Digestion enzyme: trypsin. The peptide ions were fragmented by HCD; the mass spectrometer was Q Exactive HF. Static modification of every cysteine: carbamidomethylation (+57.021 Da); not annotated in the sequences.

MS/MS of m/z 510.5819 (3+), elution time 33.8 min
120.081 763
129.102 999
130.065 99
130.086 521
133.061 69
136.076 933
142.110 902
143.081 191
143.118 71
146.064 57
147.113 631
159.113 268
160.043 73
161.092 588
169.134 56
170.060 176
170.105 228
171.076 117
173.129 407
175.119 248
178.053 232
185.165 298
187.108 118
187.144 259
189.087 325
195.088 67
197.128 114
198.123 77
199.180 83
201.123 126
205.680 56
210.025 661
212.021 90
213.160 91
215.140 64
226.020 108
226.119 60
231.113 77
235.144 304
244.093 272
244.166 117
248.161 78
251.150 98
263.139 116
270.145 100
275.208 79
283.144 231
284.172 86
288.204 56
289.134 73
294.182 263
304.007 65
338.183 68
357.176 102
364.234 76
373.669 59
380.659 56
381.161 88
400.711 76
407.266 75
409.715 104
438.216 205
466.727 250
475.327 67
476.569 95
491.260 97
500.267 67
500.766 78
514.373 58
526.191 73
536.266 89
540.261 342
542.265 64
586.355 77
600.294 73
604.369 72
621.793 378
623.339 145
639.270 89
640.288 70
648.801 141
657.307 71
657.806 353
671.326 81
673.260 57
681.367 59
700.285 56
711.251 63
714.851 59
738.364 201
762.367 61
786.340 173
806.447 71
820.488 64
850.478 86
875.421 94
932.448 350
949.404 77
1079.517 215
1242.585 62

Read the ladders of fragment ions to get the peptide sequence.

The neutral mass is 1528.724 Da for the 3+ precursor at m/z 510.5819.

The y series is read from the C-terminus and starts from water plus a proton (19.018):
y1 147.113: +128.095 = K
y2 294.182: +147.069 = F
y3 407.266: +113.084 = L/I
y5 623.339: +216.073 = a gap that could be D + T, or E + S
y6 738.364: +115.025 = D
y7 875.421: +137.057 = H
y8 932.448: +57.027 = G
y9 1079.517: +147.069 = F
y10 1242.585: +163.068 = Y
Last y ion to MH+: 287.15 = a gap that could be M + R, or T + W

Putting the steps together: [287.15]YFGHD[216.073]LFK. This is not a full sequence. Mass does not tell L from I, so L stands for either.

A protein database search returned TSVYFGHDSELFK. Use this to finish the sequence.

The gap of 287.15 is TSV, calculated 287.148.
The gap of 216.073 is SE, calculated 216.075.
The whole peptide comes to 1528.720 Da, against 1528.724 measured.

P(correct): 0.99
Interpreted peaks:
m/z 147.113: y1
m/z 294.182: y2
m/z 407.266: y3
m/z 623.339: y5
m/z 738.364: y6
m/z 875.421: y7
m/z 438.216: y7 2+
m/z 932.448: y8
m/z 466.727: y8 2+
m/z 1079.517: y9
m/z 540.261: y9 2+
m/z 1242.585: y10
m/z 621.793: y10 2+
m/z 671.326: y11 2+
m/z 189.087: b2
m/z 129.102: y1-H2O
m/z 130.086: y1-NH3
m/z 171.076: b2-H2O
m/z 270.145: b3-H2O
m/z 161.092: a2
m/z 120.081: immonium F
m/z 136.076: immonium Y